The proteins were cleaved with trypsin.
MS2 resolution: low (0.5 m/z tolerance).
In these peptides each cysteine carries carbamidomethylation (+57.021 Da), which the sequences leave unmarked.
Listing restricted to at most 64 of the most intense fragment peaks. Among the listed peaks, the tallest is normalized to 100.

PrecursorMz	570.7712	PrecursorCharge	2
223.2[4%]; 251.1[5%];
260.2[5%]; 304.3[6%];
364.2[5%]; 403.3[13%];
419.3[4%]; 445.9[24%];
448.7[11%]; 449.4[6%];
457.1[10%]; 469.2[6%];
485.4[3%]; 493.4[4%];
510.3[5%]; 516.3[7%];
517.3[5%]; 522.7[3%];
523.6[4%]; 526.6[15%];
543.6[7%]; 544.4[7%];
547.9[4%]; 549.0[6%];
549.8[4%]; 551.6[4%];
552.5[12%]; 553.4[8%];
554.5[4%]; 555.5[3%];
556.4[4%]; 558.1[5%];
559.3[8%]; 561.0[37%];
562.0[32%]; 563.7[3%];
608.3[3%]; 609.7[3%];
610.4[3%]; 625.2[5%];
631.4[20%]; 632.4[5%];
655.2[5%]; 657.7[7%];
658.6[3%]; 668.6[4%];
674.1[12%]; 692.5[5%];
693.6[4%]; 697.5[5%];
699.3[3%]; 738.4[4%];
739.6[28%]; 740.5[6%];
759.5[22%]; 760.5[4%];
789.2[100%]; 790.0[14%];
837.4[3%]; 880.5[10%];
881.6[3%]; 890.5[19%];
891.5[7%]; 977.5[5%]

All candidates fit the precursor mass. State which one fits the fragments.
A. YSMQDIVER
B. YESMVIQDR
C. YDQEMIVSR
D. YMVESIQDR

A (YSMQDIVER).

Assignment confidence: 0.99
Fragment ions: 223.2: a2 | 251.1: b2 | 304.3: y2 | 364.2: b3-H2O | 403.3: y3 | 445.9: y7++ | 510.3: b4 | 608.3: b5-NH3 | 631.4: y5 | 632.4: y5 13C | 738.4: b6 | 759.5: y6 | 760.5: y6 13C | 837.4: b7 | 890.5: y7 | 891.5: y7 13C | 977.5: y8